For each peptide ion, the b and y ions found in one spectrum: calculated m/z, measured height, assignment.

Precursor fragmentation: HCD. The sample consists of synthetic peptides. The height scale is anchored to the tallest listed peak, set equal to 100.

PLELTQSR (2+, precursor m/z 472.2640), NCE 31
(175.119 87) [y1+]
(211.144 50) [b2+]
(262.151 15) [y2+]
(340.187 30) [b3+]
(390.210 12) [y3+]
(423.738 1) [y7++]
(453.271 6) [b4+]
(491.257 27) [y4+]
(604.341 41) [y5+]
(682.377 2) [b6+]
(733.384 100) [y6+]
(846.468 53) [y7+]

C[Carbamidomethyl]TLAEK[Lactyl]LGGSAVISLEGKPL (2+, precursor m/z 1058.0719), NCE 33
(229.155 100) [y2+]
(357.250 16) [y3+]
(414.271 25) [y4+]
(543.314 19) [y5+]
(656.398 8) [y6+]
(743.430 39) [y7+]
(856.514 19) [y8+]
(945.471 15) [b8+]
(955.582 6) [y9+]
(1002.492 11) [b9+]
(1026.619 5) [y10+]
(1113.651 12) [y11+]
(1170.673 17) [y12+]
(1227.694 75) [y13+]
(1340.778 35) [y14+]
(1540.895 16) [y15+]
(1669.937 14) [y16+]
(1740.974 10) [y17+]

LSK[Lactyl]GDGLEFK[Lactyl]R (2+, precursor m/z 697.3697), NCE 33
(175.119 49) [y1+]
(201.123 45) [b2+]
(375.235 9) [y2+]
(401.239 5) [b3+]
(522.303 23) [y3+]
(597.312 8) [y9++]
(651.346 29) [y4+]
(764.430 8) [y5+]
(821.452 41) [y6+]
(936.479 23) [y7+]
(993.500 100) [y8+]
(1019.504 8) [b9+]
(1193.616 22) [y9+]
(1280.648 14) [y10+]

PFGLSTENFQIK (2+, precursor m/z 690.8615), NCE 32
(147.113 31) [y1+]
(245.128 48) [b2+]
(260.197 19) [y2+]
(302.150 100) [b3+]
(415.234 12) [b4+]
(440.232 1) [y7++]
(483.748 1) [y8++]
(502.266 4) [b5+]
(535.324 12) [y4+]
(540.290 2) [y9++]
(603.314 1) [b6+]
(642.335 8) [y11++]
(649.367 21) [y5+]
(778.409 12) [y6+]
(846.399 6) [b8+]
(879.457 21) [y7+]
(966.489 65) [y8+]
(993.468 4) [b9+]
(1079.573 13) [y9+]
(1121.526 4) [b10+]
(1136.595 65) [y10+]
(1234.610 1) [b11+]
(1283.663 23) [y11+]

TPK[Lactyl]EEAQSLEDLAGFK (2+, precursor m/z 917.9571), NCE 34
(147.113 51) [y1+]
(199.108 30) [b2+]
(294.181 36) [y2+]
(351.203 88) [y3+]
(399.224 91) [b3+]
(422.240 91) [y4+]
(528.266 72) [b4+]
(535.324 69) [y5+]
(650.351 39) [y6+]
(657.309 34) [b5+]
(728.346 20) [b6+]
(779.393 35) [y7+]
(856.405 23) [b7+]
(867.433 33) [y15++]
(892.477 29) [y8+]
(943.437 12) [b8+]
(979.509 100) [y9+]
(1107.568 39) [y10+]
(1178.605 69) [y11+]
(1300.590 16) [b11+]
(1307.648 74) [y12+]
(1436.690 81) [y13+]
(1636.807 31) [y14+]

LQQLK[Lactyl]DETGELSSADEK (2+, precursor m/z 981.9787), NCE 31
(147.113 12) [y1+]
(242.150 100) [b2+]
(276.155 17) [y2+]
(370.208 79) [b3+]
(391.182 21) [y3+]
(462.219 14) [y4+]
(483.293 21) [b4+]
(549.251 25) [y5+]
(636.284 40) [y6+]
(664.341 1) [b11++]
(683.409 9) [b5+]
(740.836 1) [y13++]
(749.368 21) [y7+]
(798.436 4) [b6+]
(844.405 2) [b15++]
(861.407 2) [y15++]
(878.410 11) [y8+]
(908.926 1) [b16++]
(927.478 1) [b7+]
(935.432 32) [y9+]
(1028.526 1) [b8+]
(1036.479 29) [y10+]
(1085.547 1) [b9+]
(1165.522 18) [y11+]
(1214.590 2) [b10+]
(1280.549 54) [y12+]
(1327.674 1) [b11+]
(1480.665 30) [y13+]
(1593.749 18) [y14+]
(1687.802 1) [b15+]
(1721.808 3) [y15+]

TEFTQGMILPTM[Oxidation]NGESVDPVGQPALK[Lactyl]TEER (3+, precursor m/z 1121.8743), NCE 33
(175.119 11) [y1+]
(231.098 13) [b2+]
(304.162 10) [y2+]
(378.166 9) [b3+]
(508.275 15) [y8++]
(534.252 15) [y4+]
(607.272 5) [b5+]
(698.875 10) [y12++]
(734.368 19) [y5+]
(795.334 8) [b7+]
(847.452 11) [y6+]
(908.418 11) [b8+]
(918.489 6) [y7+]
(1015.542 100) [y8+]
(1021.502 7) [b9+]
(1143.600 5) [y9+]
(1200.622 53) [y10+]
(1299.690 6) [y11+]
(1396.743 66) [y12+]
(1415.686 4) [b26++]
(1511.770 29) [y13+]
(1697.870 5) [y15+]

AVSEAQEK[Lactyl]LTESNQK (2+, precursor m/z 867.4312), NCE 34
(147.113 15) [y1+]
(171.113 49) [b2+]
(258.145 37) [b3+]
(275.171 14) [y2+]
(387.187 12) [b4+]
(389.214 25) [y3+]
(458.225 25) [b5+]
(476.246 70) [y4+]
(605.289 41) [y5+]
(629.812 6) [b11++]
(673.328 4) [b12++]
(706.337 100) [y6+]
(715.326 8) [b7+]
(782.378 4) [y13++]
(819.421 73) [y7+]
(915.442 4) [b8+]
(1019.537 64) [y8+]
(1148.579 46) [y9+]
(1258.616 8) [b11+]
(1276.638 26) [y10+]
(1347.675 36) [y11+]
(1476.718 4) [y12+]
(1563.750 15) [y13+]

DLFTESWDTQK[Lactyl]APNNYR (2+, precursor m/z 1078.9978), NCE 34
(175.119 35) [y1+]
(229.118 37) [b2+]
(338.182 12) [y2+]
(376.187 10) [b3+]
(452.225 5) [y3+]
(477.234 6) [b4+]
(606.277 3) [b5+]
(663.321 100) [y5+]
(734.358 54) [y6+]
(934.474 27) [y7+]
(1062.533 9) [y8+]
(1163.580 21) [y9+]
(1278.607 22) [y10+]
(1464.687 6) [y11+]
(1551.719 7) [y12+]

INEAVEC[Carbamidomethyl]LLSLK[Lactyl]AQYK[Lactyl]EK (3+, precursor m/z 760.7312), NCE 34
(147.113 50) [y1+]
(228.134 49) [b2+]
(276.155 17) [y2+]
(357.177 23) [b3+]
(428.214 18) [b4+]
(476.271 36) [y3+]
(527.282 17) [b5+]
(639.335 36) [y4+]
(838.430 100) [y6+]
(1003.019 30) [b16++]
(1038.547 55) [y7+]
(1238.663 33) [y9+]